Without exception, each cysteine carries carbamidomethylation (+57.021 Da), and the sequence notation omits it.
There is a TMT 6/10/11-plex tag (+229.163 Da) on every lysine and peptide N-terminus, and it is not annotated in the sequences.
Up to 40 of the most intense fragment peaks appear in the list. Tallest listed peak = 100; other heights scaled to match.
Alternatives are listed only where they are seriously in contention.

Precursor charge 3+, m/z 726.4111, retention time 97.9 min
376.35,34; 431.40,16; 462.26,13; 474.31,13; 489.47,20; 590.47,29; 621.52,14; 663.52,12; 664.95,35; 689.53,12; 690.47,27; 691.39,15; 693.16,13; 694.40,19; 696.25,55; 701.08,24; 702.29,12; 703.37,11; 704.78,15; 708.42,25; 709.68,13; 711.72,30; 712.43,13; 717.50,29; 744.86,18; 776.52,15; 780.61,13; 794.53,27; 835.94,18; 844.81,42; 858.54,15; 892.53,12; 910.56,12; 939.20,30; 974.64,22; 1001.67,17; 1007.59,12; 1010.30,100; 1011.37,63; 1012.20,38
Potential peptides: {"ACGVSR(+0.98)PVIACSVTIK": "30%"}
Precursor neutral mass: 2176.211 Da
Peak assignments:
376.35	y1
431.40	b6²⁺
489.47	y2
590.47	y3
621.52	b10²⁺
689.53	y4
744.86	b12²⁺
776.52	y5
794.53	b13²⁺
844.81	b14²⁺
892.53	b15-H2O²⁺
939.20	y15²⁺
1007.59	y7

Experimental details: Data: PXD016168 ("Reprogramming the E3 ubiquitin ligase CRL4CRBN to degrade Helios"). The biological material was derived from Homo sapiens. Experimental condition: run type: fraction series; strain: Jurkat; material: cells; health: T-cell acute lymphoblastic leukemia cell line; time: 4 hours; tmt channels: vehicle (DMSO) x3, ALV1 1 µM, ALV2 1 µM; fraction: 21. Digestion enzyme: trypsin. Peptides were fragmented with CID and the spectra were recorded on Orbitrap Fusion Lumos. Low-resolution MS/MS; allow 0.5 m/z on fragment masses.